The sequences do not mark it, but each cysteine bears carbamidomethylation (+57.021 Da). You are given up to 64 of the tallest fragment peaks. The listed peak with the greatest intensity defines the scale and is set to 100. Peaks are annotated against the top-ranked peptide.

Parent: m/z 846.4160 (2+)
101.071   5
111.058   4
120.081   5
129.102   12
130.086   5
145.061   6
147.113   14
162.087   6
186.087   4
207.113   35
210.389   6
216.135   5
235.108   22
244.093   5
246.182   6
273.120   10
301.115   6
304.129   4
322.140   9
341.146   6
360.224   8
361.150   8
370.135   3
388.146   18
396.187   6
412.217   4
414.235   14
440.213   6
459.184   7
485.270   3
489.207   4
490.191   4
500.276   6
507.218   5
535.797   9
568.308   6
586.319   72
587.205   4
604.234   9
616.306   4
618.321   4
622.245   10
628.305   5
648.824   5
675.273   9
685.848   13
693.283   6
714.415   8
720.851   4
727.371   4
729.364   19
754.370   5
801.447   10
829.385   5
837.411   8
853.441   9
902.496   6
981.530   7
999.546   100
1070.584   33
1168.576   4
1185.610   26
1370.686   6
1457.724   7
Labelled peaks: 101.071: imm Q, 120.081: imm F, 129.102: y(1)-H2O, 130.086: y(1)-NH3, 145.061: internal SG, 147.113: y(1), 186.087: internal GQ, 207.113: a(2), 216.135: internal SK, 235.108: b(2), 244.093: internal QD, 246.182: y(2), 273.120: internal SGQ, 301.115: internal GQD, 304.129: b(3)-H2O, 322.140: b(3), 341.146: internal PEN, 360.224: y(3), 361.150: b(4)-H2O, 388.146: internal SGQD, 414.235: internal PTSK, 440.213: internal PENV, 489.207: b(5)-H2O, 490.191: b(5)-NH3, 500.276: y(9)++, 507.218: b(5), 535.797: y(10)++, 568.308: y(5)-H2O, 586.319: y(5), 604.234: b(6)-H2O, 622.245: b(6), 648.824: y(12)-NH3++, 675.273: b(7)-H2O, 685.848: y(13)++, 693.283: b(7), 714.415: y(6), 720.851: y(14)-NH3++, 729.364: y(14)++, 801.447: y(7), 837.411: parent-H2O++, 902.496: y(8), 981.530: y(9)-H2O, 999.546: y(9), 1070.584: y(10), 1168.576: y(11)-NH3, 1185.610: y(11), 1370.686: y(13), 1457.724: y(14)
Putative IDs: {"SFSGQDAPTSKPENVK": "99%"}
Mods: none
Intensity explained: 88%
Source protein: Fibronectin type III domain-containing protein-like (LOC116286544, A0A6P8GZP3)
Position in protein: 829-844
Observed mass: 1690.817 Da
Order taken from the database: S1-F2, G4-Q5, P12-E13

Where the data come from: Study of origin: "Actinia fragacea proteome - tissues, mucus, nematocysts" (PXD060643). Sampled organism(s): Actinia fragacea. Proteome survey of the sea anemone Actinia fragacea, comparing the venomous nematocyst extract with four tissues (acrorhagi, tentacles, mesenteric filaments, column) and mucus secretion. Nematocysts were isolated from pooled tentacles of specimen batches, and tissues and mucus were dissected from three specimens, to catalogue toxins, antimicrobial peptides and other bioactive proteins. Sample details: extract: SDT buffer protein extract, trypsin digest. Proteolysis: trypsin. The instrument in this experiment was Q Exactive HF; ions were fragmented by HCD.